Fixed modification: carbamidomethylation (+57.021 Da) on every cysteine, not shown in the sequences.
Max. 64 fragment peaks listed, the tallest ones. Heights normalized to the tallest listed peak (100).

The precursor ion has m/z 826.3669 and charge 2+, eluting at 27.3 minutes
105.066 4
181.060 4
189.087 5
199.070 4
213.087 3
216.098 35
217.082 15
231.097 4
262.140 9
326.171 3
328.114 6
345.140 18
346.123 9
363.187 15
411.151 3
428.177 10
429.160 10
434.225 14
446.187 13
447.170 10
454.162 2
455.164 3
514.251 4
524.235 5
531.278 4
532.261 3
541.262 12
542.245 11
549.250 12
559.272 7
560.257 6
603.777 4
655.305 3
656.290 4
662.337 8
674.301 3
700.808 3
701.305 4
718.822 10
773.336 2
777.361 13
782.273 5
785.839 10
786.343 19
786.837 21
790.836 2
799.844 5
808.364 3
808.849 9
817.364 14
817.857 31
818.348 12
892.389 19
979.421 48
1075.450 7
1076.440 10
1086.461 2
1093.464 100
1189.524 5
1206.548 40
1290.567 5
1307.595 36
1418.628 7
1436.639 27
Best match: SQETLNSDDLDATDK
Assignment confidence: 0.99
Modifications: none | Chemical formula: C65H106N18O32 | Theoretical neutral mass: 1650.7221 Da | Error: -1.7 ppm | Intensity explained: 79% | Residues the ladder does not order: S1-Q2, D14-K15
Interpreted peaks: 189.087 [internal-TD-28]; 199.070 [b2-17]; 213.087 [internal-ET-18]; 216.098 [b2]; 217.082 [internal-TD]; 231.097 [internal-ET]; 262.140 [y2]; 328.114 [b3-17]; 345.140 [b3]; 363.187 [y3]; 428.177 [b4-18]; 429.160 [b4-17]; 434.225 [y4]; 446.187 [b4]; 531.278 [a5]; 541.262 [b5-18]; 542.245 [b5-17]; 549.250 [y5]; 559.272 [b5]; 603.777 [y11^2]; 655.305 [b6-18]; 656.290 [b6-17]; 662.337 [y6]; 718.822 [y13^2]; 777.361 [y7]; 817.364 [precursor-18^2]; 817.857 [precursor-17^2]; 892.389 [y8]; 979.421 [y9]; 1075.450 [y10-18]; 1076.440 [y10-17]; 1086.461 [b10-17]; 1093.464 [y10]; 1189.524 [y11-17]; 1206.548 [y11]; 1290.567 [y12-17]; 1307.595 [y12]; 1418.628 [y13-18]; 1436.639 [y13]

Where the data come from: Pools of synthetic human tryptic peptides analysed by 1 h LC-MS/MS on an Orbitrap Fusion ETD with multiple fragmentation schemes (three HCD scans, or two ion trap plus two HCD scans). The spectra were recorded with HCD fragmentation. Source: synthetic peptides.